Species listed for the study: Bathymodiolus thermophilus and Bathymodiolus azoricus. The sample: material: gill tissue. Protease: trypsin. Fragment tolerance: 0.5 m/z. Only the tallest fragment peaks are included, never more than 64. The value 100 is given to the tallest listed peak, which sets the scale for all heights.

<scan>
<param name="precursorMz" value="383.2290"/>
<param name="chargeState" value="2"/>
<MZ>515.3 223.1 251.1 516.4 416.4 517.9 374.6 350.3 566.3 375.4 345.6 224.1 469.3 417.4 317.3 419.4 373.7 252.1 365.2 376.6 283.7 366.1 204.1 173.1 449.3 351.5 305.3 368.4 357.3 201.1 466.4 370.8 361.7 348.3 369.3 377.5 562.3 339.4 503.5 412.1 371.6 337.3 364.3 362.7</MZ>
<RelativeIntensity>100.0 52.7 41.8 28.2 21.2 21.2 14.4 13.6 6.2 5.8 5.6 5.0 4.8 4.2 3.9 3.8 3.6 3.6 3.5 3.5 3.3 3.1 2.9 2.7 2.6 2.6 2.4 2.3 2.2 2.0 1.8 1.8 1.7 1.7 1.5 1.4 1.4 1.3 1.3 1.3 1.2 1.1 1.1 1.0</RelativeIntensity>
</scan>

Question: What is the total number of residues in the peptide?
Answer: The peptide is 7 residues long.

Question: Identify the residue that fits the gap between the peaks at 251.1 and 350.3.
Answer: Observed 99.2, residue mass 99.1, matched to valine (V).

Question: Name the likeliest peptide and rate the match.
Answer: SYVVLGK 98%

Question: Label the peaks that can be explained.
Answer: y2 = 204.1; y3 = 317.3; y4 = 416.4; y5 = 515.3; b2 = 251.1; b3 = 350.3; b4 = 449.3; a2 = 223.1; parent-H2O²⁺ = 374.6; y4+i = 417.4; y5+i = 516.4